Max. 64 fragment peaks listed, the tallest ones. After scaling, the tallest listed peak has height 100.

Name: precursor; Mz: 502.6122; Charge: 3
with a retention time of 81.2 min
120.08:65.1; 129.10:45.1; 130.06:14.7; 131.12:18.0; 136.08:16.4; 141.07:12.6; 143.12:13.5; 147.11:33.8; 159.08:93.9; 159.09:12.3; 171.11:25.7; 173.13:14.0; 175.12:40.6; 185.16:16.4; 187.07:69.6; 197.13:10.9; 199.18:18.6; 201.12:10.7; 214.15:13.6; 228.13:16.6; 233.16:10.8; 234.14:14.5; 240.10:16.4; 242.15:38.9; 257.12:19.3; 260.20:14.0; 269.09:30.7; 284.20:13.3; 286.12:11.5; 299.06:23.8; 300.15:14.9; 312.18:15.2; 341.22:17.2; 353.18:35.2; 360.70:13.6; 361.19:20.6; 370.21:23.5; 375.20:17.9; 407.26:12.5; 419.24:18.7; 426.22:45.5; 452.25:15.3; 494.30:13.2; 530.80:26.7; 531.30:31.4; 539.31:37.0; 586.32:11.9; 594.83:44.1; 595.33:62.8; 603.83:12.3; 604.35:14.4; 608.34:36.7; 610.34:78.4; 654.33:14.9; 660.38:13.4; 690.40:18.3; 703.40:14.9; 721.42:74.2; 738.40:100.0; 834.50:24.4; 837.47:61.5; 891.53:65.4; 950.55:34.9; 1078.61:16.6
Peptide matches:
#1 DALQQLVQAINHR, near certain, 99%
PTMs: none
Error: +2.5 ppm
Intensity explained: 49%
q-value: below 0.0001
Explained peaks: a2 at 159.08, y1 at 175.12, b2 at 187.07, int(LQ-CO) at 214.15, int(VQ) at 228.13, int(LQ) at 242.15, int(QQ) at 257.12, b3 at 300.15, y2 at 312.18, int(QLV) at 341.22, y6-NH3++ at 361.19, int(LQQ) at 370.21, y7++ at 419.24, y3 at 426.22, y9-NH3++ at 531.30, y4 at 539.31, y10-NH3++ at 595.33, y10++ at 603.83, y5 at 610.34, y11++ at 660.38, y6 at 738.40, y7 at 837.47, y8 at 950.55, y9 at 1078.61

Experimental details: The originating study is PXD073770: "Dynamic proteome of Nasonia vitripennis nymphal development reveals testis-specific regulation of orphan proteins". Sample source (organism): Nasonia vitripennis. Protease used: trypsin. Measured on Q Exactive HF.